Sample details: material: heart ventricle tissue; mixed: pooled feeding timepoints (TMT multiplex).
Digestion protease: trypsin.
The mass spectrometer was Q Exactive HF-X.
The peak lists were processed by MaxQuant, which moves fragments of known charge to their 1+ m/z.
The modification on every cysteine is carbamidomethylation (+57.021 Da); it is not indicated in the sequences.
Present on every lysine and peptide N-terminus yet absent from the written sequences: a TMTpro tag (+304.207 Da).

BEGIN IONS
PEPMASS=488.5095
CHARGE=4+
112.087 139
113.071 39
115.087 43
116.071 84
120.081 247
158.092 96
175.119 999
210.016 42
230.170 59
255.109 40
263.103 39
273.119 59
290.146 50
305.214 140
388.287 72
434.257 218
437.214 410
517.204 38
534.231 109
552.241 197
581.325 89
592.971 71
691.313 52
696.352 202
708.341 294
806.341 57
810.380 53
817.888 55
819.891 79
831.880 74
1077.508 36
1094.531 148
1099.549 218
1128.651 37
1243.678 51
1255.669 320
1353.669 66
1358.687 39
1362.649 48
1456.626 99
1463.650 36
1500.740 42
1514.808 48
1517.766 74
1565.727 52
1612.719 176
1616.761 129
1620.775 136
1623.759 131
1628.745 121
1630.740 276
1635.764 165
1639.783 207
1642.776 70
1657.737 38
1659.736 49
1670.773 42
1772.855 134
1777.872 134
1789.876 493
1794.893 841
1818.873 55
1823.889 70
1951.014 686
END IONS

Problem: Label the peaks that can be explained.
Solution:
m/z 112.09: immonium R-NH3
m/z 120.08: immonium F
m/z 158.09: y1-NH3
m/z 175.12: y1
m/z 263.10: internal-FD
m/z 273.12: y2-NH3
m/z 290.15: y2
m/z 305.21: whole tag
m/z 434.26: b1
m/z 437.21: y3
m/z 534.23: y4-H2O
m/z 552.24: y4
m/z 581.33: b2
m/z 592.97: b9(3+)
m/z 691.31: y5-NH3
m/z 696.35: b3
m/z 708.34: y5
m/z 806.34: y6-NH3
m/z 1128.65: b4
m/z 1243.68: b5
m/z 1255.67: y7
m/z 1353.67: y8-NH3
m/z 1500.74: y9-NH3
m/z 1514.81: b7
m/z 1517.77: y9
m/z 1951.01: precursor

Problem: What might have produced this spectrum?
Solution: EFDKDRDFDR, 99%

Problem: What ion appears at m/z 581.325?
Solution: What appears at m/z 581.325 is b2, namely the first 2 residues (EF), charge 1+.